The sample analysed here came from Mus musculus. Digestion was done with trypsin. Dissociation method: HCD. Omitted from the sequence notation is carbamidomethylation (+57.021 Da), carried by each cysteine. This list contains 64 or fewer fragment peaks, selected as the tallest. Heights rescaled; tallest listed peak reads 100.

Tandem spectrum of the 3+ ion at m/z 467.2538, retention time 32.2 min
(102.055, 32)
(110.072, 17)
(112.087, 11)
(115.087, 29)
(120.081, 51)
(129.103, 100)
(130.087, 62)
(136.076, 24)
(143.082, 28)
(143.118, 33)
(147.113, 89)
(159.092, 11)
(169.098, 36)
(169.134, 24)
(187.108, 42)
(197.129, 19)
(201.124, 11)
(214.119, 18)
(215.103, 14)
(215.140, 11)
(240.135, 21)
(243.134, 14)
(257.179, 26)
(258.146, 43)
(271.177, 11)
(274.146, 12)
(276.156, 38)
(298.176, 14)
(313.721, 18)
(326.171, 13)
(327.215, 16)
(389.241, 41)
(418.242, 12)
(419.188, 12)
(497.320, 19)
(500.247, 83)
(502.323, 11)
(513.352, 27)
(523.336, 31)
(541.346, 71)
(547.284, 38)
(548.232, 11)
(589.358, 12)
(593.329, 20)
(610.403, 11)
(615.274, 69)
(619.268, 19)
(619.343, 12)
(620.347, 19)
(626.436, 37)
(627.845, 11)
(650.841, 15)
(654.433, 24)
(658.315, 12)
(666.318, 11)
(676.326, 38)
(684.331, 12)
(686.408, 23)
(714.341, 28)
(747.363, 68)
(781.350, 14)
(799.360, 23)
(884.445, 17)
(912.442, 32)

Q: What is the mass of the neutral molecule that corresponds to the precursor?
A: The calculation (m/z − 1.00728) × 3 returns 1398.740 Da.

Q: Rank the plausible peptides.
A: VDVREDPSILEK
P(correct): 99%

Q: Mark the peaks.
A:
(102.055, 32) imm(E)
(110.072, 17) unassigned
(112.087, 11) imm(R-NH3)
(115.087, 29) unassigned
(120.081, 51) unassigned
(129.103, 100) y1-H2O
(130.087, 62) y1-NH3
(136.076, 24) unassigned
(143.082, 28) unassigned
(143.118, 33) unassigned
(147.113, 89) y1
(159.092, 11) unassigned
(169.098, 36) unassigned
(169.134, 24) unassigned
(187.108, 42) a2
(197.129, 19) unassigned
(201.124, 11) unassigned
(214.119, 18) unassigned
(215.103, 14) b2
(215.140, 11) unassigned
(240.135, 21) unassigned
(243.134, 14) unassigned
(257.179, 26) unassigned
(258.146, 43) y2-H2O
(271.177, 11) unassigned
(274.146, 12) unassigned
(276.156, 38) y2
(298.176, 14) internal PSI
(313.721, 18) unassigned
(326.171, 13) unassigned
(327.215, 16) unassigned
(389.241, 41) y3
(418.242, 12) unassigned
(419.188, 12) unassigned
(497.320, 19) unassigned
(500.247, 83) internal DVRE
(502.323, 11) y4
(513.352, 27) unassigned
(523.336, 31) unassigned
(541.346, 71) unassigned
(547.284, 38) unassigned
(548.232, 11) unassigned
(589.358, 12) y5
(593.329, 20) y10^2+
(610.403, 11) unassigned
(615.274, 69) unassigned
(619.268, 19) unassigned
(619.343, 12) unassigned
(620.347, 19) unassigned
(626.436, 37) unassigned
(627.845, 11) unassigned
(650.841, 15) y11^2+
(654.433, 24) unassigned
(658.315, 12) unassigned
(666.318, 11) unassigned
(676.326, 38) unassigned
(684.331, 12) unassigned
(686.408, 23) y6
(714.341, 28) b6
(747.363, 68) unassigned
(781.350, 14) unassigned
(799.360, 23) unassigned
(884.445, 17) unassigned
(912.442, 32) unassigned
Likely co-fragmented peptide: GIRLTIAEERDK (3+, m/z 467.60): b3 327.215 | y3 418.242 | b5 541.346 | y4 547.284 | b6 654.433 | y5 676.326 | y6 747.363